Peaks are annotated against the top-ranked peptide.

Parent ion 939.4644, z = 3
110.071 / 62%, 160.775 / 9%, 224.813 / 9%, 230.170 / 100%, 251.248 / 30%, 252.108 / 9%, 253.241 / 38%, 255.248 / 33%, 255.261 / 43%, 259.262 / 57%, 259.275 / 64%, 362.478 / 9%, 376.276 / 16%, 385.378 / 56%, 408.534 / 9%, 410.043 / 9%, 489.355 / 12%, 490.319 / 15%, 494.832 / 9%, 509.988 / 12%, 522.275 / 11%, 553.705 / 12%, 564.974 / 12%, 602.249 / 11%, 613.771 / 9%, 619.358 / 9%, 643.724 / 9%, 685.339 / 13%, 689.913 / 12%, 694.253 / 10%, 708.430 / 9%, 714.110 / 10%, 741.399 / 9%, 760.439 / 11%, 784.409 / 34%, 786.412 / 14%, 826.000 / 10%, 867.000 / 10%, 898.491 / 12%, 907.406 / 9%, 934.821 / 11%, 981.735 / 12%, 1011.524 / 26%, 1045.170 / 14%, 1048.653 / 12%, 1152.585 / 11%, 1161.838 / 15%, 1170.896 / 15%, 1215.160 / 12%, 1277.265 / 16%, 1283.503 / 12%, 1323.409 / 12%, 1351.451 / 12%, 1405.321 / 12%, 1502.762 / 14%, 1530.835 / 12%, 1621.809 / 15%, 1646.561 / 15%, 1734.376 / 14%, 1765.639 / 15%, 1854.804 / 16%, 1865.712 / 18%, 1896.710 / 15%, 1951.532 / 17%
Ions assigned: 110.071 (imm. H) | 230.170 (intact tag) | 376.276 (y1) | 490.319 (y2) | 522.275 (b2) | 619.358 (y3) | 685.339 (b3) | 784.409 (b4) | 1011.524 (b6)
ID: (tmt)-YEYVLNMNHVM(ox)DGWSIENK(tmt)
Match confidence: tentative
Other possibilities: (tmt)-YEYVLNM(ox)NHVMDGWSIENK(tmt), speculative
Precursor neutral mass: 2815.371 Da

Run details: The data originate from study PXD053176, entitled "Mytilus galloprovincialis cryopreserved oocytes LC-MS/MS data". The sample was obtained from Mytilus galloprovincialis. Conditions of this sample: material: oocytes; multiplexed conditions: seawater control, DMSO 1.5 M, ethylene glycol 1.5 M, each cryoprotectant with flash freezing or monitored slow freezing; fraction: 6. For digestion, trypsin was used. Instrument used: LTQ Orbitrap Elite.